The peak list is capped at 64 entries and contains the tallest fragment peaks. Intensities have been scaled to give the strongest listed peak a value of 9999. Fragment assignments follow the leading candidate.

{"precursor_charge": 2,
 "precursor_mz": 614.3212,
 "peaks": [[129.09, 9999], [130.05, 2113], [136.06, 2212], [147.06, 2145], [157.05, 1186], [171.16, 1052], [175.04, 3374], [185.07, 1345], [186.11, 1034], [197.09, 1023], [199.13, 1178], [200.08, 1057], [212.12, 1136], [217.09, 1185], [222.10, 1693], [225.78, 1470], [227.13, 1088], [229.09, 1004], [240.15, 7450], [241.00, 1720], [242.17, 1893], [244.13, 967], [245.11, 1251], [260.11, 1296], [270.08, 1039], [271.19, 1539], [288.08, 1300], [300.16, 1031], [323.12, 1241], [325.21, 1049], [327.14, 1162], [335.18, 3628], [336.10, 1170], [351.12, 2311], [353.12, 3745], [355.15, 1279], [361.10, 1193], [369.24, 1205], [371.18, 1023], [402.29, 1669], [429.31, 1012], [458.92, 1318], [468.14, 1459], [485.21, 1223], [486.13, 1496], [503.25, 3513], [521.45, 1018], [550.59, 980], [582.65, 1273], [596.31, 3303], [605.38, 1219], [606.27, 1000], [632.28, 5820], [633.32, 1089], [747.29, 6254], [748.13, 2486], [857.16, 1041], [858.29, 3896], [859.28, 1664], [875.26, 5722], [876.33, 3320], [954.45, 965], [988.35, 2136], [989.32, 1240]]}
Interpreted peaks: y1-H2O at 157.05 | y1 at 175.04 | a2 at 212.12 | b2-H2O at 222.10 | b2 at 240.15 | y2-H2O at 270.08 | y2-NH3 at 271.19 | y2 at 288.08 | a3 at 325.21 | b3-H2O at 335.18 | b3 at 353.12 | y3 at 402.29 | y4-H2O at 485.21 | y4 at 503.25 | b5 at 596.31 | parent-H2O 2+ at 605.38 | y5 at 632.28 | y5 13C at 633.32 | y6 at 747.29 | y6 13C at 748.13 | y7 at 875.26 | y7 13C at 876.33 | y8 at 988.35 | y8 13C at 989.32
Peptide call: [-17.0265]-QKLQDETNLR, probability 99%
Mods: ammonia loss on the N-terminus
From protein: Glial fibrillary acidic protein (Gfap, P03995)
Location: 150-159

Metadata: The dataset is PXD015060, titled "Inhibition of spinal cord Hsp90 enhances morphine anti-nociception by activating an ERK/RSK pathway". The origin of the sample is Mus musculus. The sample: material: spinal cord lysate; extract: SDS-PAGE gel slice, in-gel trypsin digest. Recorded on Orbitrap Fusion Lumos. Fragment m/z values are accurate only to about 0.5.